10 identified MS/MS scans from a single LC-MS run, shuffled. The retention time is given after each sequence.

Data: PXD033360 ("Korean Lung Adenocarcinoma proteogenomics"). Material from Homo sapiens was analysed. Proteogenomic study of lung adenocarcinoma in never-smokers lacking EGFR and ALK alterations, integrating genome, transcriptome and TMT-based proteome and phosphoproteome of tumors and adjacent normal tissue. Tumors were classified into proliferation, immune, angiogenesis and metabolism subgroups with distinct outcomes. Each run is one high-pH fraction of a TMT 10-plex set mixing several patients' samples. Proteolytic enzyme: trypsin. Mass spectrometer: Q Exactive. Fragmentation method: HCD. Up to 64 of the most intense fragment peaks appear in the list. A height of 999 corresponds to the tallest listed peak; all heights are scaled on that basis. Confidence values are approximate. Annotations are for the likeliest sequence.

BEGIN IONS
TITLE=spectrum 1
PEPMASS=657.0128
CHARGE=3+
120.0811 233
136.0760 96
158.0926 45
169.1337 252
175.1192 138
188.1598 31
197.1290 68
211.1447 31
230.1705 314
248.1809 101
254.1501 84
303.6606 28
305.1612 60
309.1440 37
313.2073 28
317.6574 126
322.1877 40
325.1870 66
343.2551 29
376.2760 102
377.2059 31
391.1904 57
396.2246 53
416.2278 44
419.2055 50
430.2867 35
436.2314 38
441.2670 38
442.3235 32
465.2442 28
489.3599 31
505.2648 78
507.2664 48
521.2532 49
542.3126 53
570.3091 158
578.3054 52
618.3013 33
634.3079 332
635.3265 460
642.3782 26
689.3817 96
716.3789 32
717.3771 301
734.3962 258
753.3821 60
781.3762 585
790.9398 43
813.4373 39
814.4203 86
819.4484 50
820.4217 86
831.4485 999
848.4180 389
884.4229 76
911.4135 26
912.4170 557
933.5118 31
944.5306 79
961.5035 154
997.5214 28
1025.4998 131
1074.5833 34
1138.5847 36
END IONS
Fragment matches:
* 120.0811 = immonium F
* 158.0926 = y1-NH3
* 169.1337 = internal PV-CO
* 175.1192 = y1
* 197.1290 = internal PV
* 211.1447 = internal LP
* 230.1705 = cleaved tag
* 254.1501 = internal PVG
* 305.1612 = y2-NH3
* 322.1877 = y2
* 325.1870 = internal PVGA
* 377.2059 = b1
* 396.2246 = internal PVGAA
* 416.2278 = y8²⁺
* 419.2055 = y3-NH3
* 436.2314 = y3
* 441.2670 = b2-CH4SO
* 505.2648 = b2
* 507.2664 = y4
* 570.3091 = b3-CH4SO
* 578.3054 = y5
* 618.3013 = y6-NH3
* 634.3079 = b3
* 635.3265 = y6
* 717.3771 = b4-CH4SO
* 734.3962 = y7
* 753.3821 = a4
* 781.3762 = b4
* 814.4203 = y8-NH3
* 831.4485 = y8
* 848.4180 = b5-CH4SO
* 884.4229 = a5
* 912.4170 = b5
* 944.5306 = y9
* 961.5035 = b6-CH4SO
* 1025.4998 = b6
* 1074.5833 = b7-CH4SO
* 1138.5847 = b7
First choice: (+229.16)-M(+15.99)QEFMILPVGAANFR
Match probability: 99%
Elution time: 168.2 minutes

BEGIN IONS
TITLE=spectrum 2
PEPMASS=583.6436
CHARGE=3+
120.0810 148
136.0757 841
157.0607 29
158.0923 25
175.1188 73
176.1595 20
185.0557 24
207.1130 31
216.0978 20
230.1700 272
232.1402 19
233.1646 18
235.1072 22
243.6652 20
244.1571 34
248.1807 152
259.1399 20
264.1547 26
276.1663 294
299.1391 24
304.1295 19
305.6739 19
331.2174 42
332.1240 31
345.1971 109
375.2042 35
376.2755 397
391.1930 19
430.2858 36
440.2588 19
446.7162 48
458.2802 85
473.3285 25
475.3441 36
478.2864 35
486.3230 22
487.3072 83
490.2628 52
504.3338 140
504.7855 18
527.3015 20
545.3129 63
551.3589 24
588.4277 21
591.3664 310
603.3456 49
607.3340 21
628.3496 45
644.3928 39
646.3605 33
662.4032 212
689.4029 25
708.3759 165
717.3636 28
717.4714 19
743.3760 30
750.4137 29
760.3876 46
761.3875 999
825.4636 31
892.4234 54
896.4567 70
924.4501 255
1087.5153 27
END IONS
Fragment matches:
* 136.0757 = immonium Y
* 207.1130 = internal YA-CO
* 216.0978 = internal SQ
* 230.1700 = cleaved tag
* 235.1072 = internal YA
* 244.1571 = y2-NH3²⁺
* 345.1971 = b1
* 376.2755 = y1
* 430.2858 = a2
* 458.2802 = b2
* 486.3230 = y2-H2O
* 487.3072 = y2-NH3
* 504.3338 = y2
* 527.3015 = b3-H2O
* 545.3129 = b3
* 591.3664 = y3
* 628.3496 = b4-H2O
* 644.3928 = y4-H2O
* 646.3605 = b4
* 662.4032 = y4
* 743.3760 = b5-H2O
* 761.3875 = b5
* 825.4636 = y5
* 896.4567 = a6
* 924.4501 = b6
* 1087.5153 = b7
First choice: (+229.16)-DISTN(+0.98)YYASQK(+229.16)
Match probability: 99%
Elution time: 127.6 minutes

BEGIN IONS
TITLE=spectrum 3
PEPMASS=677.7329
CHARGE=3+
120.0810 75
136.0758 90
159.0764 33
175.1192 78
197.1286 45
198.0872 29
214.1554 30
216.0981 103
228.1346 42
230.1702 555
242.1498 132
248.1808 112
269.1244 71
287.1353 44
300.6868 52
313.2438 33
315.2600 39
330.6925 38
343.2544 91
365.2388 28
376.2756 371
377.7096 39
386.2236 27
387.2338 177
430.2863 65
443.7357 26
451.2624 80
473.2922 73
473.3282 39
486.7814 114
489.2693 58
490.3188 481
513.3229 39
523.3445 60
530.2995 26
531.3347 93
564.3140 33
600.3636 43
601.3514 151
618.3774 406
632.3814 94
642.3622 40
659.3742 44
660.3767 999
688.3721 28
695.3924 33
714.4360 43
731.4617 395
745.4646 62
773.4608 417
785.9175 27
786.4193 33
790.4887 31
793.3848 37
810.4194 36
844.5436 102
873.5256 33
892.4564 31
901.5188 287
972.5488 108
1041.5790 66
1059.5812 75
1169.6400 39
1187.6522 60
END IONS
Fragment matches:
* 159.0764 = internal AS
* 198.0872 = internal SQ-H2O
* 214.1554 = internal LQ-CO
* 216.0981 = internal SQ
* 230.1702 = cleaved tag
* 242.1498 = internal LQ
* 269.1244 = internal QAS-H2O
* 287.1353 = internal QAS
* 315.2600 = a1
* 343.2544 = b1
* 376.2756 = y1
* 430.2863 = b2
* 473.2922 = y2-NH3
* 490.3188 = y2
* 513.3229 = b3-H2O
* 531.3347 = b3
* 600.3636 = y3-H2O
* 601.3514 = y3-NH3
* 618.3774 = y3
* 632.3814 = a4
* 642.3622 = b4-H2O
* 660.3767 = b4
* 714.4360 = y4-NH3
* 731.4617 = y4
* 745.4646 = a5
* 773.4608 = b5
* 844.5436 = y5
* 873.5256 = a6
* 901.5188 = b6
* 972.5488 = b7
* 1041.5790 = b8-H2O
* 1059.5812 = b8
* 1169.6400 = b9-H2O
* 1187.6522 = b9
First choice: (+229.16)-LSTELQASQILQNK(+229.16)
Match probability: 99%
Elution time: 156.7 minutes

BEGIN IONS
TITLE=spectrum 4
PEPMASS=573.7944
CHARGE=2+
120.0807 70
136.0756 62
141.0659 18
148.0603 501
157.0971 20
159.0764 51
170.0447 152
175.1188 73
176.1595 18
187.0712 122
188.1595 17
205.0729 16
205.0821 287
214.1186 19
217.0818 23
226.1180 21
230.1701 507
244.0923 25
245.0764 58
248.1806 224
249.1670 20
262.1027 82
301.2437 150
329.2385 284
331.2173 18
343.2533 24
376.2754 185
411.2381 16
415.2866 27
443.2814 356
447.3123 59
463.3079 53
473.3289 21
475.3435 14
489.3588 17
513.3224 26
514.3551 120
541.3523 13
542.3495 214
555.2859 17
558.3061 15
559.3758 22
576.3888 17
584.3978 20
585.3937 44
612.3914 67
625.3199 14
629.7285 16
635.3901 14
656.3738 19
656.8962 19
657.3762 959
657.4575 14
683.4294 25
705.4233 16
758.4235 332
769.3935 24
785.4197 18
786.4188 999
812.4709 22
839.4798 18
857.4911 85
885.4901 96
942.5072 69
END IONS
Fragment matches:
* 148.0603 = y1
* 157.0971 = internal VG
* 187.0712 = y2-H2O
* 205.0821 = y2
* 214.1186 = internal NV
* 217.0818 = internal DE-CO
* 230.1701 = cleaved tag
* 244.0923 = y3-H2O
* 245.0764 = internal DE
* 262.1027 = y3
* 301.2437 = a1
* 329.2385 = b1
* 415.2866 = a2
* 443.2814 = b2
* 514.3551 = a3
* 542.3495 = b3
* 657.3762 = b4
* 758.4235 = a5
* 769.3935 = b5-NH3
* 786.4188 = b5
* 857.4911 = a6
* 885.4901 = b6
* 942.5072 = b7
First choice: (+229.16)-VNVDEVGGE
Match probability: 99%
Elution time: 128.1 minutes

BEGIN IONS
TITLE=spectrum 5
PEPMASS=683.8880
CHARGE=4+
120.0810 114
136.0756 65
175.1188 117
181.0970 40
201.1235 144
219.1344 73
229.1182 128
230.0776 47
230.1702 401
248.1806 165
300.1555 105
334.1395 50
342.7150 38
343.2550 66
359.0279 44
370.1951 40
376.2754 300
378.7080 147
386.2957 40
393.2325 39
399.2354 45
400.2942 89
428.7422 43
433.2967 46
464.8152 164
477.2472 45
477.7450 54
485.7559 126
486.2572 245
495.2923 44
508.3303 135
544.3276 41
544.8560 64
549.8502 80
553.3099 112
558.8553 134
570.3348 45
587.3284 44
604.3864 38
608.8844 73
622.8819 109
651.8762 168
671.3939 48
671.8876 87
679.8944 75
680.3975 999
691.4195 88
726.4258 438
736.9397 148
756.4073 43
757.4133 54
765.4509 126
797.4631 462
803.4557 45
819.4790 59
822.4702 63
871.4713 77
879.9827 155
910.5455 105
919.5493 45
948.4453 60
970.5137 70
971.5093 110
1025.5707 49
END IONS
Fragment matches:
* 175.1188 = y1
* 230.1702 = cleaved tag
* 300.1555 = internal DLA
* 399.2354 = y3-NH3
* 400.2942 = b3²⁺
* 464.8152 = b4²⁺
* 508.3303 = b5²⁺
* 549.8502 = b6-H2O²⁺
* 558.8553 = b6²⁺
* 570.3348 = y5-CH4SO
* 622.8819 = b7²⁺
* 671.3939 = b8-H2O²⁺
* 671.8876 = b8-NH3²⁺
* 680.3975 = b8²⁺
* 726.4258 = y7-CH4SO
* 736.9397 = b9²⁺
* 765.4509 = b10²⁺
* 797.4631 = y8-CH4SO
* 822.4702 = b11²⁺
* 871.4713 = b12-NH3²⁺
* 879.9827 = b12²⁺
* 910.5455 = y9-CH4SO
* 1025.5707 = y10-CH4SO
First choice: (+229.16)-K(+229.16)VIESTQDLGNDLAGVM(+15.99)ALQR
Match probability: 90%
Elution time: 143.0 minutes

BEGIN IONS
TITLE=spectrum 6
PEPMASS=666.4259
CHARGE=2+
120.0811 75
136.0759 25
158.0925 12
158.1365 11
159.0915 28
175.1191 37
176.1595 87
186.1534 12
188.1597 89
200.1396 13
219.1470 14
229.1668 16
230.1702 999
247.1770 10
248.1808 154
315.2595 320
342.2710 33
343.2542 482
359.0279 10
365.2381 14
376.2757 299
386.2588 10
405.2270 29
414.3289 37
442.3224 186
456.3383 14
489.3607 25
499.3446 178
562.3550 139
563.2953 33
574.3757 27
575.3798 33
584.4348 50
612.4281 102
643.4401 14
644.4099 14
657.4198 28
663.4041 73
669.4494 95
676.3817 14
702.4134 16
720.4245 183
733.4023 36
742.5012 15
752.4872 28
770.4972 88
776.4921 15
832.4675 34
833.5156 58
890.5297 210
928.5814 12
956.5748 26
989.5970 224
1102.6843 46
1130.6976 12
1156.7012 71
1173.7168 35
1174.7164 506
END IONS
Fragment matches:
* 159.0915 = immonium W
* 230.1702 = cleaved tag
* 315.2595 = a1
* 343.2542 = b1
* 376.2757 = y1
* 414.3289 = a2
* 442.3224 = b2
* 499.3446 = b3
* 562.3550 = y2
* 584.4348 = a4
* 612.4281 = b4
* 657.4198 = parent-H2O²⁺
* 663.4041 = y3
* 669.4494 = b5
* 702.4134 = y4-H2O
* 720.4245 = y4
* 742.5012 = a6
* 752.4872 = b6-H2O
* 770.4972 = b6
* 833.5156 = y5
* 890.5297 = y6
* 928.5814 = a7
* 956.5748 = b7
* 989.5970 = y7
First choice: (+229.16)-IVGLGTWK(+229.16)
Match probability: 99%
Elution time: 159.2 minutes

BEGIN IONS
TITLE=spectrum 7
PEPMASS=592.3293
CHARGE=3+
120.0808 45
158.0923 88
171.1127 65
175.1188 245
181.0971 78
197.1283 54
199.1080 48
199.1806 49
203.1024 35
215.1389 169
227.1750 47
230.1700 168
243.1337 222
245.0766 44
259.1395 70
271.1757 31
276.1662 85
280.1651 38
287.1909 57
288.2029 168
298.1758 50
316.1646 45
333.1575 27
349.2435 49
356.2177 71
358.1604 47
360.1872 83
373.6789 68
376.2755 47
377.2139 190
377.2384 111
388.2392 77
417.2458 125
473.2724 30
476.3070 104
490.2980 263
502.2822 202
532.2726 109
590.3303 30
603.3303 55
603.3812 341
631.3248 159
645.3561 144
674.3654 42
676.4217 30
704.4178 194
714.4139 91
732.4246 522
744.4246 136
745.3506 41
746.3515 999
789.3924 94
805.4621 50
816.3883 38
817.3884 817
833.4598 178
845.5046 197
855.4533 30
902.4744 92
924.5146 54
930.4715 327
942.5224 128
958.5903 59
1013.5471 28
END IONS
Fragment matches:
* 158.0923 = y1-NH3
* 175.1188 = y1
* 197.1283 = internal LT-H2O
* 199.1806 = internal LI-CO
* 203.1024 = internal TT
* 215.1389 = internal LT
* 227.1750 = internal LI
* 230.1700 = cleaved tag
* 243.1337 = internal IE
* 245.0766 = internal ED
* 259.1395 = y2-NH3
* 276.1662 = y2
* 287.1909 = b1
* 356.2177 = internal LIE
* 360.1872 = y3-NH3
* 377.2139 = y3
* 388.2392 = b2
* 473.2724 = y4-NH3
* 490.2980 = y4
* 502.2822 = b3
* 603.3303 = a4
* 603.3812 = y5
* 631.3248 = b4
* 714.4139 = y6-H2O
* 732.4246 = y6
* 746.3515 = b5
* 789.3924 = a6
* 817.3884 = b6
* 845.5046 = y7
* 902.4744 = a7
* 930.4715 = b7
* 958.5903 = y8
First choice: (+229.16)-GTNEDALIEILTTR
Match probability: 99%
Elution time: 170.7 minutes

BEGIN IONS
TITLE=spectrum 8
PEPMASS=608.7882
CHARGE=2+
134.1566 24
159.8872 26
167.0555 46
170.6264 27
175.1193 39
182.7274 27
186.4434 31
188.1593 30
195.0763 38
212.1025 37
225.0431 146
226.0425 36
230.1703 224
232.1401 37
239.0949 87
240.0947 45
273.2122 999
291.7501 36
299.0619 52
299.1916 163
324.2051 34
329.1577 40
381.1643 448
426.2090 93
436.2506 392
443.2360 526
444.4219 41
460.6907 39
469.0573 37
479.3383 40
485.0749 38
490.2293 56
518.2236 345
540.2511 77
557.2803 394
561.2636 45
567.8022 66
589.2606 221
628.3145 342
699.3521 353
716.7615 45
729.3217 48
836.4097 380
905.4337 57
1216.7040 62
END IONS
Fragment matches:
* 175.1193 = y1
* 212.1025 = internal NP
* 230.1703 = cleaved tag
* 232.1401 = y2
* 329.1577 = y3-NH3
* 381.1643 = b1
* 426.2090 = y4-NH3
* 443.2360 = y4
* 490.2293 = a2
* 518.2236 = b2
* 540.2511 = y5-NH3
* 557.2803 = y5
* 561.2636 = a3
* 589.2606 = b3
* 628.3145 = y6
* 699.3521 = y7
* 836.4097 = y8
First choice: (+229.16)-C(+47.98)HAANPNGR
Match probability: 90%
Elution time: 56.7 minutes

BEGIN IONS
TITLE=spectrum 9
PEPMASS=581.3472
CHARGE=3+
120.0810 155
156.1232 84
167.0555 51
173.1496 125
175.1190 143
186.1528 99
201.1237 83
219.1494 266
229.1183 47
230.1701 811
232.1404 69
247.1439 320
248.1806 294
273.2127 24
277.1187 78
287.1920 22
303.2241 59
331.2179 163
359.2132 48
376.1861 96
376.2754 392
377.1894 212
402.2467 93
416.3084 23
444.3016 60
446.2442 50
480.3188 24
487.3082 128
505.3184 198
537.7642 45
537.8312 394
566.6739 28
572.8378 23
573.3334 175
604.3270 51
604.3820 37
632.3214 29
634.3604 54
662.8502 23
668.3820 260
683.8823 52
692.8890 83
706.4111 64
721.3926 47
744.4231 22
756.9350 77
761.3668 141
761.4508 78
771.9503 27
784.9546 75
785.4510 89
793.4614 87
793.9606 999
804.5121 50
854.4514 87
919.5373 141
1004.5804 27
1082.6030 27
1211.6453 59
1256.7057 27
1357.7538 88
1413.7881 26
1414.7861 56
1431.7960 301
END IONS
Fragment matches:
* 230.1701 = cleaved tag
* 303.2241 = a1
* 331.2179 = b1
* 376.2754 = y1
* 416.3084 = a2
* 444.3016 = b2
* 480.3188 = b5²⁺
* 487.3082 = y2-H2O
* 505.3184 = y2
* 537.8312 = b6²⁺
* 668.3820 = y3
* 683.8823 = b8²⁺
* 706.4111 = y8²⁺
* 854.4514 = y5
First choice: (+229.16)-TLSK(+229.16)ADYEK(+229.16)
Match probability: 99%
Elution time: 110.3 minutes

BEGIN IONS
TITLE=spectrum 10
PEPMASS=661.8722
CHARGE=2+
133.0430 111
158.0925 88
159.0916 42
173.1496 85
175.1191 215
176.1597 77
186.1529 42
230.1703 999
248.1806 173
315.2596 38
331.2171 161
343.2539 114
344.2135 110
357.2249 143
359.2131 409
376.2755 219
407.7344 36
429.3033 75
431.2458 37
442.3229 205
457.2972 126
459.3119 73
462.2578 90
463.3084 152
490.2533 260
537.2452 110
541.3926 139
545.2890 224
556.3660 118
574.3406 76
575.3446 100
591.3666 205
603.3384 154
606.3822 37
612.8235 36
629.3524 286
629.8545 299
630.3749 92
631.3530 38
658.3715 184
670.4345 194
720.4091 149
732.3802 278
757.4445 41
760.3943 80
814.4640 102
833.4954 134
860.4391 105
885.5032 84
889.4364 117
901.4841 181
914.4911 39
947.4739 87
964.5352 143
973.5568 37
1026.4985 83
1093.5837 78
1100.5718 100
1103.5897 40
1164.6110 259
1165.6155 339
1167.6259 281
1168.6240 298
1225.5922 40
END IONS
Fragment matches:
* 230.1703 = cleaved tag
* 331.2171 = a1
* 359.2131 = b1
* 376.2755 = y1
* 462.2578 = a2
* 463.3084 = y2
* 490.2533 = b2
* 574.3406 = y3-NH3
* 575.3446 = a3
* 591.3666 = y3
* 603.3384 = b3
* 720.4091 = y4
* 732.3802 = b4
* 833.4954 = y5
* 860.4391 = b5
* 947.4739 = b6
* 964.5352 = y6
First choice: (+229.16)-EMLQ(+0.98)QSK(+229.16)
Match probability: 99%
Elution time: 111.6 minutes